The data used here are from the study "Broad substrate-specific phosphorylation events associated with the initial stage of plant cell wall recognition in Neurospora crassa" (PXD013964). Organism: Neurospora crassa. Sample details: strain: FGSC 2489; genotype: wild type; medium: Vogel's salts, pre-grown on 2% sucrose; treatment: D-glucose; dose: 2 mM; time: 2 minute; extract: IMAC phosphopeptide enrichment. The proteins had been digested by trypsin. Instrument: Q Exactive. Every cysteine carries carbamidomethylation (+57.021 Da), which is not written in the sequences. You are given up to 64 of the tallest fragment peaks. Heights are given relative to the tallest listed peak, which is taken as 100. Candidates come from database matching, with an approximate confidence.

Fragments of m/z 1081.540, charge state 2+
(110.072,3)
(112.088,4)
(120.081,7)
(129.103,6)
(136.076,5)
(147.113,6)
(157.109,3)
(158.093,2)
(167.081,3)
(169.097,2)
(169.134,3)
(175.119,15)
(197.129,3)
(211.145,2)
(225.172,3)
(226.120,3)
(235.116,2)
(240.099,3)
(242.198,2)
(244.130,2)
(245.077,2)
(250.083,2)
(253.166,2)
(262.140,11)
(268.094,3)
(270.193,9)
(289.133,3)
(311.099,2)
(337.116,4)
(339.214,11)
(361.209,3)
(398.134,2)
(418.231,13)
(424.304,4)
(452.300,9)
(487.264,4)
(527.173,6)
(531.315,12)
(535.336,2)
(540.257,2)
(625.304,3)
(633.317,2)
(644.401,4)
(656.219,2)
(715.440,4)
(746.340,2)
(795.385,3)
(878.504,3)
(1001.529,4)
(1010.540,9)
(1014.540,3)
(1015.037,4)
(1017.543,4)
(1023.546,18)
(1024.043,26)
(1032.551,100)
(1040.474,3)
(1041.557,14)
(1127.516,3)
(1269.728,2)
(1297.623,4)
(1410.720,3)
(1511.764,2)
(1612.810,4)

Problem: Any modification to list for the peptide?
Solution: Yes: phosphorylation on S3.

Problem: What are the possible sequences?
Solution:
- RLS[Phospho]ITTLGLSGTSPSASFMR - 0.99

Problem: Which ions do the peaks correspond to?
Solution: imm(R-NH3) = 112.088, imm(F) = 120.081, y1-H2O = 157.109, y1-NH3 = 158.093, y1 = 175.119, a2 = 242.198, b2-NH3 = 253.166, b2 = 270.193, y2-NH3 = 289.133, b3-H3PO4 = 339.214, b4-H3PO4 = 452.300, y4 = 540.257, b5-H2O = 633.317, y7 = 795.385, b9-H2O = 1017.543, precursor-H3PO4++ = 1032.551, y10 = 1040.474, y11 = 1127.516, b13-H3PO4 = 1269.728, y13 = 1297.623, y14 = 1410.720, y15 = 1511.764, y16 = 1612.810